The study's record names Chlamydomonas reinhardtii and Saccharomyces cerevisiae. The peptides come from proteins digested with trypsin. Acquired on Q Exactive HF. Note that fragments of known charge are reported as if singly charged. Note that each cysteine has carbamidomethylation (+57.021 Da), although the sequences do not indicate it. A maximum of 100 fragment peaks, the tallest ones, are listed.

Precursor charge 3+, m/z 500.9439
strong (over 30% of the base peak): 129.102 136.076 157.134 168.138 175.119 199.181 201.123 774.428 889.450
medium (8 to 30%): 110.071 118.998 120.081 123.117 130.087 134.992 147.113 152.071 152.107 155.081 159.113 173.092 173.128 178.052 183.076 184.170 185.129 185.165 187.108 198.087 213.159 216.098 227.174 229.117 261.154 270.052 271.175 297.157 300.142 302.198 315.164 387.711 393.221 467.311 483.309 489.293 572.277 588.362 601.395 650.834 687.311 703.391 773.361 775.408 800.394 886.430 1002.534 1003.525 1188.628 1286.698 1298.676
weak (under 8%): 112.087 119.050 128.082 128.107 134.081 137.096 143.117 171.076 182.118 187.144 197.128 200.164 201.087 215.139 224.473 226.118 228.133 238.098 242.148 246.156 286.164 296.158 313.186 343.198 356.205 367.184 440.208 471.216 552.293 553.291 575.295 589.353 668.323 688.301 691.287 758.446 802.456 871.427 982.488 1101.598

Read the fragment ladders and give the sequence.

The neutral mass calculated from the precursor m/z 500.9439 and charge 3+ is 1499.810 Da.

Start at 19.018 (water plus a proton) and follow the y series from the C-terminus:
y1 147.113: +128.095 = K
y3 489.293: +342.180 = a gap that fits R + W (order open)
y4 588.362: +99.069 = V
y5 703.391: +115.029 = D
y6 774.428: +71.037 = A
y7 889.450: +115.022 = D
y8 1002.534: +113.084 = L/I
y9 1101.598: +99.064 = V
y10 1188.628: +87.030 = S
Last y -> MH+ (whole peptide): 312.19 = perhaps R + R

b ladder from the N-terminus, baseline proton = 1.007:
b2 185.129: +184.122 = a gap that fits A + L/I (order open)
b3 313.186: +128.057 = Q

That gives <gap 184.122>QSVLDADV<gap 342.180>K; these steps do not settle the rest. L stands for leucine or isoleucine, which have the same mass.

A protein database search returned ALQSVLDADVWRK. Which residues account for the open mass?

184.122: AL, 184.121 by calculation
342.180: WR, 342.180 by calculation
The whole peptide comes to 1499.810 Da, against 1499.810 measured.

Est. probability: 0.99
Peak identities:
| m/z | ion |
|---|---|
| 112.087 | Imm-R-NH3 |
| 129.102 | y1-H2O |
| 130.087 | y1-NH3 |
| 147.113 | y1 |
| 157.134 | a2 |
| 185.129 | b2 |
| 296.158 | b3-NH3 |
| 297.157 | int(QSV-H2O) |
| 313.186 | b3 |
| 315.164 | int(QSV) |
| 343.198 | y5-H2O²⁺ |
| 387.711 | y6²⁺ |
| 489.293 | y3 |
| 588.362 | y4 |
| 703.391 | y5 |
| 774.428 | y6 |
| 871.427 | y7-H2O |
| 889.450 | y7 |
| 1002.534 | y8 |
| 1101.598 | y9 |
| 1188.628 | y10 |
| 1298.676 | y11-H2O |